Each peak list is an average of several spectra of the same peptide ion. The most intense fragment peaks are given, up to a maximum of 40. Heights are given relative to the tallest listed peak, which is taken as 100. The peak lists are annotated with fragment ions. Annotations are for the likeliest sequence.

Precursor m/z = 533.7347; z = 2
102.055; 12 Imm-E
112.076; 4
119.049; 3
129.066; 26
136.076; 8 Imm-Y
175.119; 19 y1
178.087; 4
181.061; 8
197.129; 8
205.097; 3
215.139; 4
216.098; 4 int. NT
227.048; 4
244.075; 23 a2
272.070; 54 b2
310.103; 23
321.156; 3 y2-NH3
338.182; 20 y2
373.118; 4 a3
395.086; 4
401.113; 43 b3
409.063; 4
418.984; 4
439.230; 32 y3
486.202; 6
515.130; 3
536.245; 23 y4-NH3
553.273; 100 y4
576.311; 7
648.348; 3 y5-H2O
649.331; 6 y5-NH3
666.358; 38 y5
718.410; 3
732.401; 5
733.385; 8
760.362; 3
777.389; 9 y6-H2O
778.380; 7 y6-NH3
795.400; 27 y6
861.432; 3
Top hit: E[-18.0106]C[+57.0215]EINTYR [99%]
Modifications: cyclisation to pyroglutamate on E1 and carbamidomethylation on C2
Formula: C44H67N13O16S
Residues the ladder does not order: E1-C2

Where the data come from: Sample source (organism): Homo sapiens. Fragmentation by HCD.